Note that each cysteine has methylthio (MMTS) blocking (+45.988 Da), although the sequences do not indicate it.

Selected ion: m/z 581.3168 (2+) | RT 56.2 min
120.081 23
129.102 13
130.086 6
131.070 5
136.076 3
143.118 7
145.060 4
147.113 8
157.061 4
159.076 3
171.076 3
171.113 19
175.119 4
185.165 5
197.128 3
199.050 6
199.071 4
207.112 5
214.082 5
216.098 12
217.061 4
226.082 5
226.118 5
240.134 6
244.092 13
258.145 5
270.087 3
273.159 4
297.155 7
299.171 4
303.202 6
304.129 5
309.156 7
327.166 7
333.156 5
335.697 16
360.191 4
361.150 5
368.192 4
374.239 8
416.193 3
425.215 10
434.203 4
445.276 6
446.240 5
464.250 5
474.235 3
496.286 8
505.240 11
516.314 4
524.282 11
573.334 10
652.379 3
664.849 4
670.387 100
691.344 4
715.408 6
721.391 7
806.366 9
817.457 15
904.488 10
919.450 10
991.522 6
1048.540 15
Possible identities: {"LGSSFPGAAAGVK": "99%"}
Modified residues: none; Chemical formula: C52H84N14O16; Calculated mass: 1160.6190 Da; Precursor error: +0.1 ppm; Matched intensity: 61%; Bond coverage: 11 of 12; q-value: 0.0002; Organism: Marchantia polymorpha; Precursor neutral mass: 1160.619 Da; Specificity: one end was not made by the enzyme
Labelled peaks: imm. F 120.081 | y1-18 129.102 | y1-17 130.086 | a2 143.118 | GS internal 145.060 | y1 147.113 | b2 171.113 | PGA internal 226.118 | b3-18 240.134 | b3 258.145 | PGAA internal 297.155 | AAGV internal 299.171 | y3 303.202 | b4-18 327.166 | y8^2 335.697 | PGAAA internal 368.192 | y4 374.239 | PGAAAG internal 425.215 | y5 445.276 | b5-18 474.235 | y6 516.314 | y7 573.334 | y8 670.387 | y9 817.457 | y10 904.488 | y11 991.522 | y12 1048.540

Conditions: Organism of origin: Marchantia polymorpha. Proteolytic enzyme: trypsin. Fragmentation was carried out by HCD, with Orbitrap Exploris 480 as the instrument.